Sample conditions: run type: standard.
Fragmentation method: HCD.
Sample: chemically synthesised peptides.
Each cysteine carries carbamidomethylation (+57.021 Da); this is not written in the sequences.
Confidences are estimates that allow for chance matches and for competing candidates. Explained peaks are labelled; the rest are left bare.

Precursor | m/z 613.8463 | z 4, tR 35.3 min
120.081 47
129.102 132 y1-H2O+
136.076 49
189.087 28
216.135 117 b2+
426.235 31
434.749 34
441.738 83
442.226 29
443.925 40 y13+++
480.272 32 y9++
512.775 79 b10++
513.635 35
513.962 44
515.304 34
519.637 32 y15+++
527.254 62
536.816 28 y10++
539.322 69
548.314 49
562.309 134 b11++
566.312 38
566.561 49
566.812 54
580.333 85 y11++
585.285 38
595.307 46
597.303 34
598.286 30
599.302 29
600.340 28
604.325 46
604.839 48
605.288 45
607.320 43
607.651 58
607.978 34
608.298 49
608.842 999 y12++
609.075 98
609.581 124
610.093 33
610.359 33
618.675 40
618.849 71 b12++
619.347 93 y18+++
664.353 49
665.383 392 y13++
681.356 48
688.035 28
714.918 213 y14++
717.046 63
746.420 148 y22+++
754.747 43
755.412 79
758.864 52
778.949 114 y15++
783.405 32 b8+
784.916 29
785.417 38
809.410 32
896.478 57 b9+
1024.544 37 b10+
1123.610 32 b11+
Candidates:
* SKPGVQEGIQVLGSLSASSRARPK, fairly high, 90%
Modifications: none
Formula: C104H182N34O34
Error: +0.1 ppm
Intensity explained: 58%
Precursor neutral mass: 2451.356 Da
Order not fixed by the main ion series: S1-K2, P3-Q6, E7-G8, S16-K24